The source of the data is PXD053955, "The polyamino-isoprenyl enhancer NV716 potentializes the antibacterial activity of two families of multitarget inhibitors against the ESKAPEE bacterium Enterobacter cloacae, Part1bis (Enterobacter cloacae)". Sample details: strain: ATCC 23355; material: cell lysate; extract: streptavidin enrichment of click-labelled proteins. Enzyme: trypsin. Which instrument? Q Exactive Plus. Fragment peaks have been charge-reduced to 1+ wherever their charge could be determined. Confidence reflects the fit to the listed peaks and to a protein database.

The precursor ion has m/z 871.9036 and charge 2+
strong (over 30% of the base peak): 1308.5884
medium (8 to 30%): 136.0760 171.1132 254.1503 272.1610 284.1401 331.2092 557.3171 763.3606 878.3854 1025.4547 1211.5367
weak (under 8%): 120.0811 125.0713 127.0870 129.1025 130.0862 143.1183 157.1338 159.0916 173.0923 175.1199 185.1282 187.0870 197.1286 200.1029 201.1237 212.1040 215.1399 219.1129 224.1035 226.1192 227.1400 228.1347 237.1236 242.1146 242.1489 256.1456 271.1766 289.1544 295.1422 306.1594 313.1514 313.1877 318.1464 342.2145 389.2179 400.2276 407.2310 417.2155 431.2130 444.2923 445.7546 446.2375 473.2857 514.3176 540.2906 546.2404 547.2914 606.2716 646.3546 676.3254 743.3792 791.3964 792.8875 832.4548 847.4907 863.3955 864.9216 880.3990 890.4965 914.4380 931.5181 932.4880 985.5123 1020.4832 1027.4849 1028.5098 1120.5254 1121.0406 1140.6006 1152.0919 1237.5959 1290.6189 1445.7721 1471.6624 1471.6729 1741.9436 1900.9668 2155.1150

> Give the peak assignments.
175.1199  y1 +R
331.2092  y3 +GV
446.2375  y4 +N(deam)
676.3254  y6 +ET
763.3606  y7 +S
878.3854  y8 +D
1025.4547  y9 +F
1211.5367  y10 +W
606.2716  y10++
1308.5884  y11 +P
1471.6624  y12 +Y
171.1132  b2 +VA
272.1610  b3 +T
254.1503  b3-H2O
417.2155  b4-H2O
143.1183  a2
863.3955  prec-NH3++
173.0923  internal AT
256.1456  internal PW-CO
284.1401  internal PW
120.0811  imm. F
136.0760  imm. Y
159.0916  imm. W

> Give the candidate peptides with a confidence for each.
VATYPWFDSETN(deam)GVR [almost certain]

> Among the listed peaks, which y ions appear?
y1, y3, y4, y6, y7, y8, y9, y10, y11 and y12.

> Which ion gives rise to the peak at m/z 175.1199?
m/z 175.1199 is y1: the last residue (R), charge 1+.